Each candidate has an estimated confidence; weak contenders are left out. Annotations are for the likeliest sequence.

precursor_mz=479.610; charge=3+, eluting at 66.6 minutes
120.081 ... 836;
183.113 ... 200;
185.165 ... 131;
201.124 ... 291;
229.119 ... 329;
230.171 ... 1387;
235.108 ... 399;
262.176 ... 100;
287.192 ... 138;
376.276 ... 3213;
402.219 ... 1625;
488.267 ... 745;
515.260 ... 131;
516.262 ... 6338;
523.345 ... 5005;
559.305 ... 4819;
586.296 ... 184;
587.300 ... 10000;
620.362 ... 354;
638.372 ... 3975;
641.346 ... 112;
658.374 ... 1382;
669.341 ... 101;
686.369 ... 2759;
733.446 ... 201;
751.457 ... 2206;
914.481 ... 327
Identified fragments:
376.276  y1
523.345  y2
262.176  y2++
638.372  y3
751.457  y4
287.192  b1
402.219  b2
516.262  b3
587.300  b4
686.369  b5
914.481  b7
620.362  y3-H2O
733.446  y4-H2O
669.341  b5-NH3
488.267  a3
559.305  a4
658.374  a5
201.124  internal LD-CO
229.119  internal LD
120.081  imm(F)
230.171  whole tag
Leading candidate: [+229.1629]-GDNAVLDFK[+229.1629]
Confidence: 99%
Mods: a TMT 6/10/11-plex tag on the N-terminus and a TMT 6/10/11-plex tag on K9
Chemical formula: C59[13C]8H107N13[15N]2O19
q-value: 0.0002
Species: Drosophila melanogaster
Neutral mass: 1435.808 Da
Order not fixed by the main ion series: none

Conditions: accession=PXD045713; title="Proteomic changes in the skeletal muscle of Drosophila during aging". The sample was prepared from Drosophila melanogaster. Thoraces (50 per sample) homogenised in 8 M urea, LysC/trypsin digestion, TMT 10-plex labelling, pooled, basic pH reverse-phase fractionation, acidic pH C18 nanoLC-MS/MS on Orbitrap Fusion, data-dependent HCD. Recorded for this sample: run type: fraction series; strain: w1118; material: thorax (skeletal muscle), male; mixed conditions: age 1 week and 8 weeks; fraction: 15. enzyme=trypsin. Data were collected with HCD fragmentation on Orbitrap Fusion.